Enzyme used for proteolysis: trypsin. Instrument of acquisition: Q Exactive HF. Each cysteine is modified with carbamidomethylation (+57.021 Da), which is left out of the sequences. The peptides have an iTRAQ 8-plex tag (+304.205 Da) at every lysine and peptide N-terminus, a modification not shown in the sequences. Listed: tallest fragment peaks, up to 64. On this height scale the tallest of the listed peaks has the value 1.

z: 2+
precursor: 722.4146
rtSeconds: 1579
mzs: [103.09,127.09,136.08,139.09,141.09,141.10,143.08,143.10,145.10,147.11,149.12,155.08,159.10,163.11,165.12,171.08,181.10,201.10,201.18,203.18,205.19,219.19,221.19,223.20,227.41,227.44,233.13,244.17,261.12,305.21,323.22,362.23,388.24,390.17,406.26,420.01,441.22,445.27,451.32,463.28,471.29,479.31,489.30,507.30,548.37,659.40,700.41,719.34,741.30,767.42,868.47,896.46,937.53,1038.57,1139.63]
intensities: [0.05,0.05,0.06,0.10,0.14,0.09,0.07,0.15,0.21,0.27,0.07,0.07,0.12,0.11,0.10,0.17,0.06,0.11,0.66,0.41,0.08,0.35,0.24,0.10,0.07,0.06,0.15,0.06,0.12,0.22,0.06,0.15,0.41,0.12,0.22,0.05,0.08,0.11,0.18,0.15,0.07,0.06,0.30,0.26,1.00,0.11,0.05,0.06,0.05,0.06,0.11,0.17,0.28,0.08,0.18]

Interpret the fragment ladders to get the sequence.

Precursor (2+) at m/z 722.4146: neutral mass 1442.815 Da.

Starting from water plus a proton (19.018), the y series reads from the C-terminus:
y1 451.32: +432.30 = K(+304.21)
y2 548.37: +97.05 = P
y? 937.53: +389.16 = an unassigned stretch
y? 1038.57: +101.04 = T
From the last y ion to the whole peptide (MH+): 405.25 = T with the terminal +304.21

In the b series, reading runs from the N-terminus and begins at a proton (1.007):
b1 406.26: +405.25 = T with the terminal +304.21
b2 507.30: +101.04 = T
b4 767.42: +260.12 = a gap, perhaps L/I + M(+15.99), or P + Y
b5 896.46: +129.04 = E
The last b ion falls 529.35 short of MH+ minus water, which corresponds to a gap, perhaps K(+304.21) + P

Together the steps give TT<gap 260.12>EPK, with each open stretch written as its mass.

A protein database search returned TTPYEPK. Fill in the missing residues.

- PY: calculated 260.116, observed 260.12
The peptide's calculated mass is 1442.823 Da.

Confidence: 0.95
Peak identities: 136.08 imm(Y); 305.21 whole tag; 406.26 b1; 451.32 y1; 479.31 a2; 489.30 b2-H2O; 507.30 b2; 548.37 y2; 659.40 y3-H2O; 767.42 b4; 868.47 a5; 896.46 b5; 937.53 y5; 1038.57 y6